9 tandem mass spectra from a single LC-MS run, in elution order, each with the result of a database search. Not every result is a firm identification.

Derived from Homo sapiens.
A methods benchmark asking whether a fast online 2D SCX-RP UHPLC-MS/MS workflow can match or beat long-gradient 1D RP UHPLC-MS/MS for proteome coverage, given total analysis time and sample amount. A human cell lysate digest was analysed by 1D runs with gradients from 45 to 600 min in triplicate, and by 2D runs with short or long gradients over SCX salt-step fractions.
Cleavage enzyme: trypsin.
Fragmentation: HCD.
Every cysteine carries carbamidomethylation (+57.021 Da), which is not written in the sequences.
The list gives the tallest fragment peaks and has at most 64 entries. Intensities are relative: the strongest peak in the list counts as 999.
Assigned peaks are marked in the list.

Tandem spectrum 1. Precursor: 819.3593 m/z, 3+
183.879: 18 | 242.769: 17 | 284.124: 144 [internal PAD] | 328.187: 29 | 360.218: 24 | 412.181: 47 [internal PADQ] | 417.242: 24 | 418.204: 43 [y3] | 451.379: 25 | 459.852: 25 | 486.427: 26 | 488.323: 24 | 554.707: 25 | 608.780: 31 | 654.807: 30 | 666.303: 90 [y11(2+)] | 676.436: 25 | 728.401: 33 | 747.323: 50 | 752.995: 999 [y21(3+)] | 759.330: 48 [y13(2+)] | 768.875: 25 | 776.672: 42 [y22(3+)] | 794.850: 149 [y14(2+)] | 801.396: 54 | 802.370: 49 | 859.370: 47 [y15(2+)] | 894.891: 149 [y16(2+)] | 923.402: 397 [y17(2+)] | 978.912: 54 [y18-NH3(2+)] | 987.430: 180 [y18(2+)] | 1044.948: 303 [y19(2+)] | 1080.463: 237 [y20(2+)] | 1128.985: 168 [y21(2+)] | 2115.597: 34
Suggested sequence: AGAPADQGAEAADNQREEAADNQ(deam)R
Confidence: 45%
Not ruled out: AGAPADQGAEAADNQREEAADN(deam)QR (35%); AGAPADQGAEAADN(deam)QREEAADNQR (5%)
Neutral mass: 2455.056 Da

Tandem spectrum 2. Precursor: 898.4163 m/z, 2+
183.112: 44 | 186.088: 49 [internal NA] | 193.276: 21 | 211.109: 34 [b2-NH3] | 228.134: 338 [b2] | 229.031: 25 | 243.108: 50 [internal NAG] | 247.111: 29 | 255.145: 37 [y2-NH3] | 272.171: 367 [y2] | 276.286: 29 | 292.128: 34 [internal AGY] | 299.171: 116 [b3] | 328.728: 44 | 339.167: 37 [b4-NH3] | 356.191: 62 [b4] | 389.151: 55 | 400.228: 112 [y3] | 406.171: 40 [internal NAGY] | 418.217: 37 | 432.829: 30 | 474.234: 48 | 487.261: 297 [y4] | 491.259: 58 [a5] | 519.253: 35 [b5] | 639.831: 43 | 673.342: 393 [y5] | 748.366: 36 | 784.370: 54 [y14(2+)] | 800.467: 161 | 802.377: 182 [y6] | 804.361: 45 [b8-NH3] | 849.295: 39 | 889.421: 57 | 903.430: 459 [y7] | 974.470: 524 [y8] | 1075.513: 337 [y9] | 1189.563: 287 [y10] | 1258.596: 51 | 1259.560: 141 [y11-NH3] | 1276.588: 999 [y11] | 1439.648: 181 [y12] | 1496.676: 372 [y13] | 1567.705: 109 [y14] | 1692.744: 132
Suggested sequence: LNAGYSNTATEWSQPR with an M+1 precursor
Confidence: 90%
Not ruled out: -
Modified residues: none
Molecular formula: C77H115N23O27
Theoretical neutral mass: 1793.8333 Da
Neutral mass: 1794.818 Da (M+1 peak)

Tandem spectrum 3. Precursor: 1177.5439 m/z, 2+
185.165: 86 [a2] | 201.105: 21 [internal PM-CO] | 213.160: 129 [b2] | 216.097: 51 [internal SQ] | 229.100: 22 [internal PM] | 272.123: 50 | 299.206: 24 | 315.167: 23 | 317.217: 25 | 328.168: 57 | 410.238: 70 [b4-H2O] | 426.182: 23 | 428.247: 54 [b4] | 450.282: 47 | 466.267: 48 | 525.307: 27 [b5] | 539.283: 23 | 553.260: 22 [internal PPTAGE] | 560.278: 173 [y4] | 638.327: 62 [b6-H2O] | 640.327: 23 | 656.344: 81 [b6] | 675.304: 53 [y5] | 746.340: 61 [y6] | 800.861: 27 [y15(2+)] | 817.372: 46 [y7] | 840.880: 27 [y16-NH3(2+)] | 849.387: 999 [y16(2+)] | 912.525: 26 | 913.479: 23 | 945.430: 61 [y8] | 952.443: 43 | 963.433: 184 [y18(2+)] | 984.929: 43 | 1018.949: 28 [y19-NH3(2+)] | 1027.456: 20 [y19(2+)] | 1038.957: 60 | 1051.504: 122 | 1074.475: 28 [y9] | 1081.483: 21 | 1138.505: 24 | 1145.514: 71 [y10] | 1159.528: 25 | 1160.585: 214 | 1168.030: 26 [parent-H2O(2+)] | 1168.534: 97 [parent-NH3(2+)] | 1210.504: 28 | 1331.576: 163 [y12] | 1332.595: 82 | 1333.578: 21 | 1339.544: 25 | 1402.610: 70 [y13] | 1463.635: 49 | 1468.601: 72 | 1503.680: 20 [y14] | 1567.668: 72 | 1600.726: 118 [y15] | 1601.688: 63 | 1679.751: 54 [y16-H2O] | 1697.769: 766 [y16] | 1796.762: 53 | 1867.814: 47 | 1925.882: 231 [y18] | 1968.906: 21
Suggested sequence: VLSQPMPPTAGEAEQAADQQER with an M+1 precursor
Confidence: 90%
Not ruled out: -
Modified residues: none
Molecular formula: C97H157N29O37S
Theoretical neutral mass: 2352.1016 Da
Neutral mass: 2353.073 Da (M+1 peak)

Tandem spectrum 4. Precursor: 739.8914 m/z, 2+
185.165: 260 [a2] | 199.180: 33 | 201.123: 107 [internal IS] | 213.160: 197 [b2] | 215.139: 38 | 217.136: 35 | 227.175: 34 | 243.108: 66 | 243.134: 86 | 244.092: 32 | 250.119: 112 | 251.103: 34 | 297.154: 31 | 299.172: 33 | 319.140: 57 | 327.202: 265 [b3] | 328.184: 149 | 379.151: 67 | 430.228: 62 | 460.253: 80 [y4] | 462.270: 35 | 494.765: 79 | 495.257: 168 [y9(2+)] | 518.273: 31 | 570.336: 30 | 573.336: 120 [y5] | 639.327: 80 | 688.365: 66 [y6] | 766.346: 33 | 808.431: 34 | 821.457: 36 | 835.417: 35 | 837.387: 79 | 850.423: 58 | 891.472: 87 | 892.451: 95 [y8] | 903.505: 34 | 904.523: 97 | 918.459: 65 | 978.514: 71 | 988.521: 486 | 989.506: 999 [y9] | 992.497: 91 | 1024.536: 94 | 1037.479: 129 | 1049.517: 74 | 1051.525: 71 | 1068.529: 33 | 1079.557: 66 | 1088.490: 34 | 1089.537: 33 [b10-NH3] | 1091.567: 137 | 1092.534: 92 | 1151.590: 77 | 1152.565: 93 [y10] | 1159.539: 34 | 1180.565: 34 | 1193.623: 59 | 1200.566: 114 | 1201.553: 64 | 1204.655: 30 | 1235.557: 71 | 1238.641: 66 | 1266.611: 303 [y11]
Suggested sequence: LVNYPGFN(deam)ISTPR
Confidence: 99%
Not ruled out: -
Modified residues: deamidation on N8
Molecular formula: C68H103N17O20
Theoretical neutral mass: 1477.7565 Da
Neutral mass: 1477.768 Da

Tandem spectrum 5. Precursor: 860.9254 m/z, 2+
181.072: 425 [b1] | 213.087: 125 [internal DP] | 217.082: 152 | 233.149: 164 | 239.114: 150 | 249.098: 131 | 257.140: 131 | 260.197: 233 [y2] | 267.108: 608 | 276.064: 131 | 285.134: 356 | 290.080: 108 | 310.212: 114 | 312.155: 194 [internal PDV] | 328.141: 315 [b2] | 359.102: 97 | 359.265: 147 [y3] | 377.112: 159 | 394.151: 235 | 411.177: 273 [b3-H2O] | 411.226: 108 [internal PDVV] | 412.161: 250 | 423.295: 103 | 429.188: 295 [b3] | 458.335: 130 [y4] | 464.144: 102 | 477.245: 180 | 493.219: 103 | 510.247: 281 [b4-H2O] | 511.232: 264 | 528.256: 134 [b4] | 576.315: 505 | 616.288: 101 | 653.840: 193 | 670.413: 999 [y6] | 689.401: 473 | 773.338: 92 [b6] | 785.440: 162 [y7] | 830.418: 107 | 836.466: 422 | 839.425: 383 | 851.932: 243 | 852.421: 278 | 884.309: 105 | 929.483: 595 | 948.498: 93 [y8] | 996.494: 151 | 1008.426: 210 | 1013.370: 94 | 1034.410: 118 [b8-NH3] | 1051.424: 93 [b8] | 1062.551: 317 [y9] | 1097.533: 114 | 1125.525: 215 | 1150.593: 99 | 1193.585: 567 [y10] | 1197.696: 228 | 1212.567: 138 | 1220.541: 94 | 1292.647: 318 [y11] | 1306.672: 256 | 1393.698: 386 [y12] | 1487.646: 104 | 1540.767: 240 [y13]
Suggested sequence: (carb)-HFTVMNYDPDVVLK
Confidence: 99%
Not ruled out: -
Modified residues: carbamylation on the N-terminus
Molecular formula: C78H117N19O23S
Theoretical neutral mass: 1719.8290 Da
Neutral mass: 1719.836 Da

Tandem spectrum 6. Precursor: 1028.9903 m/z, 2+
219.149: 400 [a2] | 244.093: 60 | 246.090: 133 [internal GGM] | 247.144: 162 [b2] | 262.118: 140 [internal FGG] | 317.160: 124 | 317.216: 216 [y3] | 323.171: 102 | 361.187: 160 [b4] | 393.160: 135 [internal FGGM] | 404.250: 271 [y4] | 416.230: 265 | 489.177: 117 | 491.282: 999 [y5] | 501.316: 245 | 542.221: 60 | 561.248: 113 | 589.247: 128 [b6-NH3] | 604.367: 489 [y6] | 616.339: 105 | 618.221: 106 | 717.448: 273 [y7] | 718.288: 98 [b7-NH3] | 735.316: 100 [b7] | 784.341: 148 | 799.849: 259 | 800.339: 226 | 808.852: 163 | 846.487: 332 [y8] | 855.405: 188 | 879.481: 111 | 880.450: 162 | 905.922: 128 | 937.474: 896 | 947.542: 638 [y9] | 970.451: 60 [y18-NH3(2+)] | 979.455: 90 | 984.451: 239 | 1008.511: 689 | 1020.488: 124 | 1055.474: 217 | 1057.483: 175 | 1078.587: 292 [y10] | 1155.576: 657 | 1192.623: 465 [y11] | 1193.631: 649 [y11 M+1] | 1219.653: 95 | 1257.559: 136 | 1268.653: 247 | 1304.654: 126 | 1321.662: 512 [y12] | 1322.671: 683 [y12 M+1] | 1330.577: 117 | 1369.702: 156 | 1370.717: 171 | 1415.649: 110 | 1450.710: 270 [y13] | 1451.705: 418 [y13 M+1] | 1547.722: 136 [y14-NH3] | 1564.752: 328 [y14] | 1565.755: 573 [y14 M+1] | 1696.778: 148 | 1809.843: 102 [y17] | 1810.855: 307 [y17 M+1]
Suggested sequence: VFGGMNEENMTELLSSGLK with an M+1 precursor
Confidence: 90%
Not ruled out: -
Modified residues: none
Molecular formula: C87H142N22O31S2
Theoretical neutral mass: 2054.9653 Da
Neutral mass: 2055.966 Da (M+1 peak)

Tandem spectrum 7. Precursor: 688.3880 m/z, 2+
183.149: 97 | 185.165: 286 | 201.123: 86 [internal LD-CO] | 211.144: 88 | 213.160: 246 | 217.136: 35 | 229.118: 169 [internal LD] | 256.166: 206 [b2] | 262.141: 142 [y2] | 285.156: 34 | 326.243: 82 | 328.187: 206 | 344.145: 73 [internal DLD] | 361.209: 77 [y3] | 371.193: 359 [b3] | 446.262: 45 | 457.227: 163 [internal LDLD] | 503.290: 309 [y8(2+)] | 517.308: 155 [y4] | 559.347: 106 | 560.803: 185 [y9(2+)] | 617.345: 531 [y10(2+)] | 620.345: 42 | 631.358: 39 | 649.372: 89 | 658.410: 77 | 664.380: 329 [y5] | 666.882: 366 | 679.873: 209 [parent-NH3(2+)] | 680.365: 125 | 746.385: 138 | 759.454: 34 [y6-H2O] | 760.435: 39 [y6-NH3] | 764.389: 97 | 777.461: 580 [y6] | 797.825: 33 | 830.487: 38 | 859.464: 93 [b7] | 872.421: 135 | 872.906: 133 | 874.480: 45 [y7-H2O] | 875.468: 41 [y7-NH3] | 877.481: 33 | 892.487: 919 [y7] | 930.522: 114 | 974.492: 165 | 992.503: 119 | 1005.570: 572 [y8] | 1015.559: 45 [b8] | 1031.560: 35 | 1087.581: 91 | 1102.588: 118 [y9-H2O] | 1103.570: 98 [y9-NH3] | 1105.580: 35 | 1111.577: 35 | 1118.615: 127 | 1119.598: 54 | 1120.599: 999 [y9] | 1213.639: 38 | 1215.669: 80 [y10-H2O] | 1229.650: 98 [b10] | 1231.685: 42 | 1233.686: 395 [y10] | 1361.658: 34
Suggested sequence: (carb)-VLDLDLFRVDK
Confidence: 99%
Not ruled out: -
Modified residues: carbamylation on the N-terminus
Molecular formula: C62H102N16O19
Theoretical neutral mass: 1374.7507 Da
Neutral mass: 1374.761 Da

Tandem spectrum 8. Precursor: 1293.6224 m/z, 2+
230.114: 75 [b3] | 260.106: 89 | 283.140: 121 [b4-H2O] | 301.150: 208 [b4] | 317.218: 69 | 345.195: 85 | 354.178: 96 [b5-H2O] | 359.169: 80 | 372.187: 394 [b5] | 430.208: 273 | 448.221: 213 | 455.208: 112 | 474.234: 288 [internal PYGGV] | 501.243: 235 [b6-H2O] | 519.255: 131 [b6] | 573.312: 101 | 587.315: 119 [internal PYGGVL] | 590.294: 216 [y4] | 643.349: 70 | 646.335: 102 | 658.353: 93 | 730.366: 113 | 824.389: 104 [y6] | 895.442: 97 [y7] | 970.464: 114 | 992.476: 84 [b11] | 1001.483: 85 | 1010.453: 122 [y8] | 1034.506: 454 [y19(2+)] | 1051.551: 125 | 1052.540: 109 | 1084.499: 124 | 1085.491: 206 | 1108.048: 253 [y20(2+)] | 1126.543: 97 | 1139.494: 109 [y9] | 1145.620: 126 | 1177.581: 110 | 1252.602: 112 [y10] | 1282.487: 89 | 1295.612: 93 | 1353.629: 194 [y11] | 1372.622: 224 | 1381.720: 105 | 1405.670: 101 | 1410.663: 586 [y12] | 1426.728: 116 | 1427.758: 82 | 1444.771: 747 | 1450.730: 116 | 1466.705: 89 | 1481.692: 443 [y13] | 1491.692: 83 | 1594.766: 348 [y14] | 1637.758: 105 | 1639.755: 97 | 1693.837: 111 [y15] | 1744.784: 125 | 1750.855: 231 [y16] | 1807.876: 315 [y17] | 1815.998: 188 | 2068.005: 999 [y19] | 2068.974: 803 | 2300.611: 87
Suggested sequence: AASAAFPYGGVLAGTLEDASFWEQK
Confidence: 99%
Not ruled out: -
Modified residues: none
Molecular formula: C119H172N28O37
Theoretical neutral mass: 2585.2438 Da
Neutral mass: 2585.230 Da

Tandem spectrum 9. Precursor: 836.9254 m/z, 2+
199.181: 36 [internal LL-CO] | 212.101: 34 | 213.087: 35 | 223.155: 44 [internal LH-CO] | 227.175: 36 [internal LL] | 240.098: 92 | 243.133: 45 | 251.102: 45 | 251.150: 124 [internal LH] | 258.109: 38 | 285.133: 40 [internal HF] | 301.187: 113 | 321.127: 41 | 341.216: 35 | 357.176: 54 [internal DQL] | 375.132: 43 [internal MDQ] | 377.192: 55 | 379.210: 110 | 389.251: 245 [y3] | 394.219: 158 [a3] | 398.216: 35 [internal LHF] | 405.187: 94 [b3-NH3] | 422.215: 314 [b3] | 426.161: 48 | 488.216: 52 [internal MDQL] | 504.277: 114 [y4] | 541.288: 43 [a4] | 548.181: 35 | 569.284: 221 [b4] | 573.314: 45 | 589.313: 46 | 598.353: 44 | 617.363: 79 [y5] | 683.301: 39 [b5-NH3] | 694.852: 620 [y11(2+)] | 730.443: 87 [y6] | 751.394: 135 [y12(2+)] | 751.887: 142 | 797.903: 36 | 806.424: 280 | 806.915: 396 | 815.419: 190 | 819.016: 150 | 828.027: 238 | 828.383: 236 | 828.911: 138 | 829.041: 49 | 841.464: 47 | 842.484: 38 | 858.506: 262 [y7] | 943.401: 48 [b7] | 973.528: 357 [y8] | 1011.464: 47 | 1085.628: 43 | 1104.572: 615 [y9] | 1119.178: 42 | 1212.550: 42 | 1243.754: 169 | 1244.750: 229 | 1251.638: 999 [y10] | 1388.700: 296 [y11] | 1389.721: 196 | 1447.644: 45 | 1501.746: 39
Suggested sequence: (carb)-QLHFMDQLLDTIR
Confidence: 99%
Not ruled out: -
Modified residues: carbamylation on the N-terminus
Molecular formula: C73H117N21O22S
Theoretical neutral mass: 1671.8403 Da
Neutral mass: 1671.836 Da